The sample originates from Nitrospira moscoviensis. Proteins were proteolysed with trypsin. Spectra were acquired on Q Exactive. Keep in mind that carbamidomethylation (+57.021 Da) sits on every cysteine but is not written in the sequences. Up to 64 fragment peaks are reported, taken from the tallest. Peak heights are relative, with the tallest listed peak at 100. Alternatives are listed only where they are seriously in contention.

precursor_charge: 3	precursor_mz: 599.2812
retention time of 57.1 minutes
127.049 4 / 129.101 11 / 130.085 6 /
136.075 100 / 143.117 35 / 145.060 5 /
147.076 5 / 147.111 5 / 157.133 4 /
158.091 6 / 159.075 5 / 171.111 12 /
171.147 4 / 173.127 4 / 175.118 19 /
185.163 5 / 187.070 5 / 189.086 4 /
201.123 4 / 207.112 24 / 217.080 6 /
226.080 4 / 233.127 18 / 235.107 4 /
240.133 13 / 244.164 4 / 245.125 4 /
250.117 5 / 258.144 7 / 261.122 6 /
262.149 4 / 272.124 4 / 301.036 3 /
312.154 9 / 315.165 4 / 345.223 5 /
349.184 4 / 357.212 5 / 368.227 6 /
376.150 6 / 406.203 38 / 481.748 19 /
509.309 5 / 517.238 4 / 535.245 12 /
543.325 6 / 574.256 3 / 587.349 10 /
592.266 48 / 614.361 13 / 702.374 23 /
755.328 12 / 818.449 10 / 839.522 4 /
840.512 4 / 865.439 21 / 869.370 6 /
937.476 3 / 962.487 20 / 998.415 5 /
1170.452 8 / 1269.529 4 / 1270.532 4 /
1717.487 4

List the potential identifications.
1. GIGSIVVGDENYGEGSSR	highly likely

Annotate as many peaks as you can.
int GS-H2O at 127.049 | imm(Y) at 136.075 | a2 at 143.117 | int GS at 145.060 | y1-NH3 at 158.091 | int GE-CO at 159.075 | b2 at 171.111 | int SI-CO at 173.127 | y1 at 175.118 | int GE at 187.070 | int SI at 201.123 | int IGS-H2O at 240.133 | y2-NH3 at 245.125 | int IGS at 258.144 | y2 at 262.149 | int VGD at 272.124 | b4 at 315.165 | y3 at 349.184 | int GSIV at 357.212 | y4 at 406.203 | b6-H2O at 509.309 | y5-H2O at 517.238 | y5 at 535.245 | y6-H2O at 574.256 | y6 at 592.266 | y7 at 755.328 | y8 at 869.370 | y9 at 998.415 | y11 at 1170.452 | y12 at 1269.529 | y12+i at 1270.532

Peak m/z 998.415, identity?
m/z 998.415 is due to y9, that is, the last 9 residues (ENYGEGSSR), charge 1+.

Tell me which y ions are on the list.
y1, y2, y3, y4, y5, y6, y7, y8, y9, y11 and y12.

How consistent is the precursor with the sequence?
Error in ppm: -9.3 (calculated m/z 599.2867).

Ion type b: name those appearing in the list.
b2 and b4.